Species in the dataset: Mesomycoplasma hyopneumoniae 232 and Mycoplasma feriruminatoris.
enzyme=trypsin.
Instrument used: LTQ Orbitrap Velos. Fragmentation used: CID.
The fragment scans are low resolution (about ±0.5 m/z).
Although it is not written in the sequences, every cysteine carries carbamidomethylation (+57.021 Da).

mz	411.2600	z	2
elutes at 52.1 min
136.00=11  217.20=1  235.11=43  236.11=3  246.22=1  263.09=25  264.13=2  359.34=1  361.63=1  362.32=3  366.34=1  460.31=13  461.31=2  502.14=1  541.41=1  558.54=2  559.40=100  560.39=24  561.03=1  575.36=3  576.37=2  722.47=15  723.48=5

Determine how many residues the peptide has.
Its length is 7 residues.

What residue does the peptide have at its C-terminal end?
K, lysine.

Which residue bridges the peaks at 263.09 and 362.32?
The peaks are 99.23 apart, matching valine (V) with residue mass 99.07.

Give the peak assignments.
246.22 → y2 +VK
359.34 → y3 +L
460.31 → y4 +T
559.40 → y5 +V
722.47 → y6 +Y
263.09 → b2 +VY
362.32 → b3 +V
576.37 → b5 +TL
541.41 → y5-H2O
235.11 → a2
136.00 → imm(Y)
461.31 → y4 isotope
560.39 → y5 isotope
723.48 → y6 isotope

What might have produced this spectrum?
1. VYVTLVK (0.99)

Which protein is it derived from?
DNA-directed RNA polymerase subunit beta (rpoB, Q5ZZS1, Mesomycoplasma hyopneumoniae), residues 99 to 105.